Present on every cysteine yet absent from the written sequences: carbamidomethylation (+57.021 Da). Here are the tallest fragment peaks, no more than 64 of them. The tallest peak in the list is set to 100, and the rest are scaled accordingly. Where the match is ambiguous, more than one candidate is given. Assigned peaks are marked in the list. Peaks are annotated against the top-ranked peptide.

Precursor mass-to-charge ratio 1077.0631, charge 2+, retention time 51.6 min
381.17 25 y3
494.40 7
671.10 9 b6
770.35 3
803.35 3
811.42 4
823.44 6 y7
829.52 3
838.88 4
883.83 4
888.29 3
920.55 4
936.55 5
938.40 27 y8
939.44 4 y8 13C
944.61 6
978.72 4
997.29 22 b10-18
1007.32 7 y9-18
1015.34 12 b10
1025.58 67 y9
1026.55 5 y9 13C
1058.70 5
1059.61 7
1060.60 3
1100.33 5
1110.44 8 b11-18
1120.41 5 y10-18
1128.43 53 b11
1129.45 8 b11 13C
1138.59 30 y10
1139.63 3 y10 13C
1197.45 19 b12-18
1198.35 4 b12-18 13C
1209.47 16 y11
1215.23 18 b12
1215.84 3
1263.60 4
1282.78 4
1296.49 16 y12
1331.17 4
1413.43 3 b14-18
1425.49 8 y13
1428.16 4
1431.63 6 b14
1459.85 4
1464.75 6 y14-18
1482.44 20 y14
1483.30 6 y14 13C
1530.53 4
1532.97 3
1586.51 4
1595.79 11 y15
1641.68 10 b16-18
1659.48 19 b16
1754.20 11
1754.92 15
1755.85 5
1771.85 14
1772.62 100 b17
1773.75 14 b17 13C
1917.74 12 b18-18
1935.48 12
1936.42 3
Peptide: ELMAILGESALSDTDLIYAK, probability 99%
PTMs: none; Elemental formula: C95H157N21O33S; Monoisotopic mass: 2152.0973 Da; Precursor error: +6.6 ppm; Cleavages seen: 12 of 19; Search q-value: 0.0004; Protein's organism: Anaerotignum neopropionicum; Neutral mass: 2152.112 Da; Order not fixed by the main ion series: E1-I5, D15-L16, Y18-K20

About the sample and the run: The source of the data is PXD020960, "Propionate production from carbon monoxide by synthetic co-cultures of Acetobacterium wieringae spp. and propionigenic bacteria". Organisms in this study: Acetobacterium wieringae and Anaerotignum neopropionicum DSM 3847. Peptides were generated by digestion with trypsin. Acquired on LTQ Orbitrap with CID. MS2 resolution: low (0.5 m/z tolerance).